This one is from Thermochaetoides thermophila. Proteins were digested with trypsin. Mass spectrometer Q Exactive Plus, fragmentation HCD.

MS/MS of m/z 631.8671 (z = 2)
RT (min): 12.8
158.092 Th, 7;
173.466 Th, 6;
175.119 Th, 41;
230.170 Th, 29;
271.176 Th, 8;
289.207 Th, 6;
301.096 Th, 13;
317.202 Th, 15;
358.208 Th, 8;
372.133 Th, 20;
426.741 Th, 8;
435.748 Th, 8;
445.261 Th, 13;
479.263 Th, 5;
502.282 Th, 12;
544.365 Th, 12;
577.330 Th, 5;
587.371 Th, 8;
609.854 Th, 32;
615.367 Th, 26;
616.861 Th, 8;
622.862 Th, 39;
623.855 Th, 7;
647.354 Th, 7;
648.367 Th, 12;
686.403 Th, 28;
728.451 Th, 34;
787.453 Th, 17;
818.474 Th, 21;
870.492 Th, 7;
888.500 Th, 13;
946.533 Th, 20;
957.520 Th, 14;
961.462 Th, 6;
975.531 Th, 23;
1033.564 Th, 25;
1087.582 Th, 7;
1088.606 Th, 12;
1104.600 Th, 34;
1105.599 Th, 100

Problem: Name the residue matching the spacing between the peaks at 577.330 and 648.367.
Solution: The observed gap, 71.037, agrees with the residue mass of alanine (A), 71.037.

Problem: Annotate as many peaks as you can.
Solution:
* 175.12 = y1
* 622.86 = precursor-H2O++
* 230.17 = intact tag
* 686.40 = b5
* 615.37 = b4
* 975.53 = b8
* 818.47 = y8
* 946.53 = y9
* 787.45 = b6
* 317.20 = b1
* 957.52 = b8-H2O
* 888.50 = b7
* 445.26 = b2
* 502.28 = b3
* 648.37 = y6
* 1088.61 = b9
* 587.37 = a4
* 271.18 = y2-NH3
* 358.21 = y3-NH3
* 870.49 = b7-H2O
* 158.09 = y1-NH3
* 289.21 = a1
* 577.33 = y5

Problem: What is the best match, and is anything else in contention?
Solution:
  (+229.16)-SQGIATTSLR (99%)